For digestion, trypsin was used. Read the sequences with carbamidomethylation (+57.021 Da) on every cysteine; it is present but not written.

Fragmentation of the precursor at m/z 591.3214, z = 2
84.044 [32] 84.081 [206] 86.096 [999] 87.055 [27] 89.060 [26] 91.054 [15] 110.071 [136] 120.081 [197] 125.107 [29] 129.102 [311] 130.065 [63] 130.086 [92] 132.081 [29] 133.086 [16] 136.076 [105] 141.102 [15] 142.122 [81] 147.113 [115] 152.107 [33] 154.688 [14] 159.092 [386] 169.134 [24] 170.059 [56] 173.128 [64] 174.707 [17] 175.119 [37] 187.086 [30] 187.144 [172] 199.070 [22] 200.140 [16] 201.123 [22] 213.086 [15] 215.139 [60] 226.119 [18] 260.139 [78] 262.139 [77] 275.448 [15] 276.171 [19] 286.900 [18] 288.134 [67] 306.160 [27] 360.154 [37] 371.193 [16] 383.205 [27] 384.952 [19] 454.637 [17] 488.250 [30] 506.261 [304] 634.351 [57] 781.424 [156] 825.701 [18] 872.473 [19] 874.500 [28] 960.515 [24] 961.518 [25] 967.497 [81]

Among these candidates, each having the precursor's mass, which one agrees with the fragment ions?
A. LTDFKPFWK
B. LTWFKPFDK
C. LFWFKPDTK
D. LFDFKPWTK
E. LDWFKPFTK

Choose B, LTWFKPFDK.

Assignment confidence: secure
Assignments: 86.10: imm L/I, 159.09: imm W, 129.10: y1-H2O, 506.26: y4, 84.08: imm K-NH3, 120.08: imm F, 187.14: a2, 781.42: y6, 147.11: y1, 130.09: y1-NH3, 967.50: y7, 260.14: TW-CO internal, 262.14: y2, 288.13: TW internal, 215.14: b2, 634.35: y5, 360.15: PFD internal, 488.25: y4-H2O, 383.21: b3-H2O, 276.17: FK internal